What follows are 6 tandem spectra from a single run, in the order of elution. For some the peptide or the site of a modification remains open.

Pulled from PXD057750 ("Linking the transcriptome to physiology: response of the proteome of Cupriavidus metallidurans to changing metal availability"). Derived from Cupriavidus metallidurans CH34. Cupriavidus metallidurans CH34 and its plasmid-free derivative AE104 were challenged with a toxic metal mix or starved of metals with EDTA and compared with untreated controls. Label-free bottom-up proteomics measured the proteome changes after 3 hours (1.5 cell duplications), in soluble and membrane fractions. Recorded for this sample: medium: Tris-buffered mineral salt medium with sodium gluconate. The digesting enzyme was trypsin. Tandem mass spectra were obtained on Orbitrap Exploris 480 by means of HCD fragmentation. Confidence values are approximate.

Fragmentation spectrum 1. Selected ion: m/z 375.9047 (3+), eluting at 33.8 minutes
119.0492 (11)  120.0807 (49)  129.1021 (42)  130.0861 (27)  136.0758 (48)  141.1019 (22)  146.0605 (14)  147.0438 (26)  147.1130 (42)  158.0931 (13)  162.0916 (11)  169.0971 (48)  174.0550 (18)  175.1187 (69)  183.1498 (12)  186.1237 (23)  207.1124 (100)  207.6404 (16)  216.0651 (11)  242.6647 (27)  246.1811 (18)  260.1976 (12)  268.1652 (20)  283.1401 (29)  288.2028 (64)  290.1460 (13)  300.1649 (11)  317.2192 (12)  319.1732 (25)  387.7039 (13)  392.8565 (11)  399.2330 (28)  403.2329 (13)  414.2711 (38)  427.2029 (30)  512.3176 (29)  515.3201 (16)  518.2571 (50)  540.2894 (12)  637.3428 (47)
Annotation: y1 (147.1130); y2 (246.1811); y3 (317.2192); y4 (414.2711); y4 2+ (207.6404); y5 (515.3201); b3 (300.1649); b4 (399.2330); b5 (512.3176); y1-H2O (129.1021); y1-NH3 (130.0861); b3-NH3 (283.1401); int PAV (268.1652)
Top candidate: GGK(cam)VIVTPAVK
Match confidence: 50%
Lower-ranked matches: (cam)-GGKVIVTPAVK 25%; something else 25%

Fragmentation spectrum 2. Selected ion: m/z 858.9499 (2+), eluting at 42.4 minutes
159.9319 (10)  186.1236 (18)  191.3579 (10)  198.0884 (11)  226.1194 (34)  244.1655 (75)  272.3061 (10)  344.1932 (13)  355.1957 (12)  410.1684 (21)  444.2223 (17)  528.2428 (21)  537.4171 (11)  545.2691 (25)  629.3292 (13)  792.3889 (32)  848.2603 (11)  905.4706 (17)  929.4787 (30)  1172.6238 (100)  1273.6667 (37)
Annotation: y2 (244.1655); y7 (629.3292); y8 (792.3889); y9 (905.4706); y12 (1172.6238); b4 (444.2223); b5 (545.2691); b13 (1273.6667); y3-H2O (355.1957); b5-NH3 (528.2428); int GK (186.1236)
Top candidate: (cam)-NSGKTPGIIYGGAAEPK
Match confidence: 25%
Lower-ranked matches: NSGK(cam)TPGIIYGGAAEPK 15%; something else 60%

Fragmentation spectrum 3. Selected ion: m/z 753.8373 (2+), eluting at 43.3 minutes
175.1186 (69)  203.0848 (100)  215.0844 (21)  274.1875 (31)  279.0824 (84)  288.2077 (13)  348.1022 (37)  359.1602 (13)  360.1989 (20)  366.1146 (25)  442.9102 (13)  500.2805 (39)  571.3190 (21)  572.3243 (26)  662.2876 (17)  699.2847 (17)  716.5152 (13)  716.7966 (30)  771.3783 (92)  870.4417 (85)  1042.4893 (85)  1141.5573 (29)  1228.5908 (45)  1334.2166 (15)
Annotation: y1 (175.1186); y3 (360.1989); y7 (771.3783); y8 (870.4417); y10 (1042.4893); y11 (1141.5573); y12 (1228.5908); b2 (279.0824); b3 (366.1146); b2-CH4SO (215.0844); b3-H2O (348.1022)
Top candidate: MM(ox)SVGDVPNAEGQR
Match confidence: 55%
Lower-ranked matches: M(ox)MSVGDVPNAEGQR 45%

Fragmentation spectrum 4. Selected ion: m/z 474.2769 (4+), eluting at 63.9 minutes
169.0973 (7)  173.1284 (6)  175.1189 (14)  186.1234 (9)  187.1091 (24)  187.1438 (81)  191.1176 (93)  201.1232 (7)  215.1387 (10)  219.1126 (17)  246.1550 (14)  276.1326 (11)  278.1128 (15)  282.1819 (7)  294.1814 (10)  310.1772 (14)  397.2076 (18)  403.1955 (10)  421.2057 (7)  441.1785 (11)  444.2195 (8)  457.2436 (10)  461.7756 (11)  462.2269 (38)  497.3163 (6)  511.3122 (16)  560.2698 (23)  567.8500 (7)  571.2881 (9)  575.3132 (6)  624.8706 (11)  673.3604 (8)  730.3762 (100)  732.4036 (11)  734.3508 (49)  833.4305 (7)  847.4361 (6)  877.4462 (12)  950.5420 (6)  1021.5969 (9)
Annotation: y1 (175.1189); y2 (246.1550); y4 (462.2269); y5 (575.3132); b8 2+ (461.7756); b9 (1021.5969); b9 2+ (511.3122); b10 2+ (567.8500); b11 2+ (624.8706); y4-H2O (444.2195); b2-NH3 (282.1819)
Top candidate: LK(cam)AVERPAVINAISEAR
Match confidence: 50%
Lower-ranked matches: (cam)-LKAVERPAVINAISEAR 20%; something else 30%

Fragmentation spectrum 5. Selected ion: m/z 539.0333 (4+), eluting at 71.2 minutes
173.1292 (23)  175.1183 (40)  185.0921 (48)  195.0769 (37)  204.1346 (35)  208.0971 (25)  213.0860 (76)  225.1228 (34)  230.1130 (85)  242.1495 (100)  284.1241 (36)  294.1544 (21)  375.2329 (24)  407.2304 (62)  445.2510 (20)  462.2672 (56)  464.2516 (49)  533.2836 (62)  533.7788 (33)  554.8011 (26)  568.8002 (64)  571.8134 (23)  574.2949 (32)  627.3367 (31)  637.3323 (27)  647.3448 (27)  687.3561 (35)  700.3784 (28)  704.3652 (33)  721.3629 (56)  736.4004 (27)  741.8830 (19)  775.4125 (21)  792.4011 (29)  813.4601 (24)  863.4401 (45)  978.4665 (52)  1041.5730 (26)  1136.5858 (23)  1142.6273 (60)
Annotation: y1 (175.1183); y3 (375.2329); y4 (462.2672); y6 (647.3448); y7 (704.3652); y8 (775.4125); b9 2+ (533.2836); b10 (1136.5858); b10 2+ (568.8002); int GAI (242.1495)
Top candidate: DLNK(cam)HIMVGAIEAGNASSIR
Match confidence: 20%
Lower-ranked matches: (cam)-DLNKHIMVGAIEAGNASSIR 5%; DLNKH(cam)IMVGAIEAGNASSIR 5%; something else 70%

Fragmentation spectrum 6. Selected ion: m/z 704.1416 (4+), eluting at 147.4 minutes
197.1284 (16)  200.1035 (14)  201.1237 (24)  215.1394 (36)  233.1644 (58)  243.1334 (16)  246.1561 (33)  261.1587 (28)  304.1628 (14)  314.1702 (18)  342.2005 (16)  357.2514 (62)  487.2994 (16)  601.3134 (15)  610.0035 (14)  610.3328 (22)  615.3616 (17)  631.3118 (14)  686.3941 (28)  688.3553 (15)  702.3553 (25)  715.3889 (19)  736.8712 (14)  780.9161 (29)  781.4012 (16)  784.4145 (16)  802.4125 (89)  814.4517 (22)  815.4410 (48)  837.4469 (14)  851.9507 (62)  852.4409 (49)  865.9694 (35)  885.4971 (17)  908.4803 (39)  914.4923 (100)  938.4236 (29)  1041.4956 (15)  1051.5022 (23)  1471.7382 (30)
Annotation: y2 (246.1561); y5 (487.2994); y6 (615.3616); y7 (686.3941); y8 (814.4517); y9 (885.4971); b12 2+ (688.3553); b14 2+ (802.4125); b15 2+ (851.9507); b16 2+ (908.4803); int AEI (314.1702)
Top candidate: FAEIRPEH(cam)IGPALDVLLAQAQAAVAR
Match confidence: 20%
Lower-ranked matches: (cam)-FAEIRPEHIGPALDVLLAQAQAAVAR 5%; something else 75%